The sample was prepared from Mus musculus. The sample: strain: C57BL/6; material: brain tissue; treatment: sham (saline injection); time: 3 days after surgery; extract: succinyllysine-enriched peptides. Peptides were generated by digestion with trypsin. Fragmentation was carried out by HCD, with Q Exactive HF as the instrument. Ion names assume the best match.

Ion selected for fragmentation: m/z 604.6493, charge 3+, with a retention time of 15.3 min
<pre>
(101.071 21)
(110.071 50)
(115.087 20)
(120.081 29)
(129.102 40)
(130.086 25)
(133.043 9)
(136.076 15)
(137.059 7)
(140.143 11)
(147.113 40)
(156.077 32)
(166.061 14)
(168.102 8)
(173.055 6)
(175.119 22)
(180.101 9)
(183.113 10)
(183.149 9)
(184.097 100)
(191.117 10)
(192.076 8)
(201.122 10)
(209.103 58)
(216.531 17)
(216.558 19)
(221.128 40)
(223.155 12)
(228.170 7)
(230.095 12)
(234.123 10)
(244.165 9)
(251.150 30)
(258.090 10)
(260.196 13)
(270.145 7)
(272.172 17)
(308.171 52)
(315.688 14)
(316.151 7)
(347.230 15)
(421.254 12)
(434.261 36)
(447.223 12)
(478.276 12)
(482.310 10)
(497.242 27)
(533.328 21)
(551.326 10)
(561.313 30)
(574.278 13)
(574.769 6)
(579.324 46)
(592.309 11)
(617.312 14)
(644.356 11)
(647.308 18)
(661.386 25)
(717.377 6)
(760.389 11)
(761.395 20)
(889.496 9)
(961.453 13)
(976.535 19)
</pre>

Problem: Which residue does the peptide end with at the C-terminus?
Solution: K = lysine.

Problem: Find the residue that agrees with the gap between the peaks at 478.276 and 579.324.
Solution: gap=101.048; residue=threonine (T); residue mass=101.048

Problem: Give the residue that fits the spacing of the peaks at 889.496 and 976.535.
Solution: The gap is 87.039, which matches serine (S), residue mass 87.032.

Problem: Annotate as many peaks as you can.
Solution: y1 +K (147.113), y2 +L (260.196), y3 +S (347.230), y4 +S (434.261), y5 +V (533.328), y6 +Q (661.386), y7 +K(succ) (889.496), y8 +S (976.535), y10^2 +PC(cam) (617.312), b2 +AH (209.103), b3 +V (308.171), b4 +I (421.254), b5 +G (478.276), b6 +T (579.324), y1-18 (129.102), y1-17 (130.086), y6-17 (644.356), b6-18 (561.313), a6 (551.326), Q immonium (101.071), H immonium (110.071), C(cam) immonium (133.043)

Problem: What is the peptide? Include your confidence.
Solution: AHVIGTPC(cam)SK(succ)QVSSLK, near certain, 99%